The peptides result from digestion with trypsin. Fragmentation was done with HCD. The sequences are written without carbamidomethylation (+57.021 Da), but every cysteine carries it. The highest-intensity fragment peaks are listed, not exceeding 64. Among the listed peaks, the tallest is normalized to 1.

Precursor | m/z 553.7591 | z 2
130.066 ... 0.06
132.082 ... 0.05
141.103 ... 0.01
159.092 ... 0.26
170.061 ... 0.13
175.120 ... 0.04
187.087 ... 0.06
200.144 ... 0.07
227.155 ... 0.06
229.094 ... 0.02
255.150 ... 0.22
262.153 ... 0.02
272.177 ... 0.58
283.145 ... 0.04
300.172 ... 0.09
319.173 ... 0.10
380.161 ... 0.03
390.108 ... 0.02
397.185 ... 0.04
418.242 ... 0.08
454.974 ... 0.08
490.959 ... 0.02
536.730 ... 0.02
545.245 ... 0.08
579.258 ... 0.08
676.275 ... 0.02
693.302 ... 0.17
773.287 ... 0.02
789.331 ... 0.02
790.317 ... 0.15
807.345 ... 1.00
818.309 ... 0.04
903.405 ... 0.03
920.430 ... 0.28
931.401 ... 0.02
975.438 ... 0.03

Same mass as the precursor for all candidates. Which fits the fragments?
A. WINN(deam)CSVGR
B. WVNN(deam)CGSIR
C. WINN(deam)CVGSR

Answer: C

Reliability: 0.99
Labelled peaks: 159.092 [Imm-W]; 175.120 [y1]; 262.153 [y2]; 272.177 [a2]; 300.172 [b2]; 319.173 [y3]; 390.108 [int NN(deam)C]; 397.185 [b3-NH3]; 418.242 [y4]; 545.245 [precursor-NH3(2+)]; 676.275 [y6-NH3]; 693.302 [y6]; 789.331 [y7-H2O]; 790.317 [y7-NH3]; 807.345 [y7]; 903.405 [y8-NH3]; 920.430 [y8]